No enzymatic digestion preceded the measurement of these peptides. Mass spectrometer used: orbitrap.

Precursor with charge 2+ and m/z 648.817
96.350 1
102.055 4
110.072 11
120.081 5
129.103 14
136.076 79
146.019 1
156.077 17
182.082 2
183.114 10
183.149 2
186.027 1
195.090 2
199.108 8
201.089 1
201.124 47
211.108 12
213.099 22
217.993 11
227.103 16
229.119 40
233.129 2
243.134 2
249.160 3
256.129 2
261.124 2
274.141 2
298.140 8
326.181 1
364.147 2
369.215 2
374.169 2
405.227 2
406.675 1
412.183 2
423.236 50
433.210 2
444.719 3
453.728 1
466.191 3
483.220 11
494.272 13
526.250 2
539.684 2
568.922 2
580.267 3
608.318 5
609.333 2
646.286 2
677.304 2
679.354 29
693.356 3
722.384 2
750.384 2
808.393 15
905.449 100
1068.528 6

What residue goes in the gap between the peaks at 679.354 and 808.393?
Gap of 129.039 observed, consistent with residue mass 129.043 for glutamate (E).

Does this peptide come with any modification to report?
No.

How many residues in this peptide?
Residue count: 12.

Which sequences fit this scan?
EVYPEANAPIGH - very strong, 99%

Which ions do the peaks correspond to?
905.449 -> y9 | 136.076 -> Y immonium | 423.236 -> y4 | 201.124 -> a2 | 229.119 -> b2 | 679.354 -> y7 | 213.099 -> y2 | 156.077 -> y1 | 227.103 -> int PE | 808.393 -> y8 | 494.272 -> y5 | 211.108 -> b2-H2O | 110.072 -> H immonium | 483.220 -> int PEANA | 298.140 -> int PEA | 199.108 -> int PE-CO | 608.318 -> y6 | 102.055 -> a1 | 444.719 -> y9-NH3++ | 233.129 -> int YP-CO | 412.183 -> int PEAN | 261.124 -> int YP | 374.169 -> b3-H2O | 195.090 -> y2-H2O | 526.250 -> y10-NH3++ | 405.227 -> y4-H2O | 326.181 -> y3 | 201.089 -> int EA

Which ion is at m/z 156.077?
At m/z 156.077: y1, corresponding to the last residue (H), charge 1+.

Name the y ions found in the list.
y1, y2, y3, y4, y5, y6, y7, y8 and y9.

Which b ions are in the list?
b2.